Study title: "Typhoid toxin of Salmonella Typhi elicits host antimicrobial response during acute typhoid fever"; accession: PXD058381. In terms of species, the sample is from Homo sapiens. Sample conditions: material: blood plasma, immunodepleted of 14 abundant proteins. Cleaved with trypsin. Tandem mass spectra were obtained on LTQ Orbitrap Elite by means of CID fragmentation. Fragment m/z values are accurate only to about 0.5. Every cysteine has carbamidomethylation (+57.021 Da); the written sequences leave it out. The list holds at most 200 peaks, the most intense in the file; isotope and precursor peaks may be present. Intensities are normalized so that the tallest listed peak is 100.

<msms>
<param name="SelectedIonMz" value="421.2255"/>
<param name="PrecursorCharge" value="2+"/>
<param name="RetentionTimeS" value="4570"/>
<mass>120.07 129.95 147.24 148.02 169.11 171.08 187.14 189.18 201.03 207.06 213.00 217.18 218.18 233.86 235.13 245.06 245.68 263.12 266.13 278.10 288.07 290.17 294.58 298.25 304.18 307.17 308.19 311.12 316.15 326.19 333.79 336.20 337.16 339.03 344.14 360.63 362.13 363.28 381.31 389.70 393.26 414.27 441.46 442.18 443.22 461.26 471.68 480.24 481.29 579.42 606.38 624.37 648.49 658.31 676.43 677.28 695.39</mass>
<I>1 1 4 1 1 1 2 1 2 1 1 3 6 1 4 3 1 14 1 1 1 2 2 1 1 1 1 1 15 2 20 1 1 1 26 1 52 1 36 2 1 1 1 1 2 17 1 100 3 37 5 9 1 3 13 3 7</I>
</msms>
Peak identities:
147.24,y1
218.18,y2
381.31,y3
480.24,y4
579.42,y5
290.17,y5(2+)
333.79,y6(2+)
263.12,b2
362.13,b3
461.26,b4
624.37,b5
695.39,b6
245.06,b2-H2O
344.14,b3-H2O
606.38,b5-H2O
235.13,a2
481.29,y4 13C
Ranking:
- [+27.9949]-FSVVYAK [likely, 75%]
- FS[+27.9949]VVYAK [long shot, 15%]
Observed mass: 840.436 Da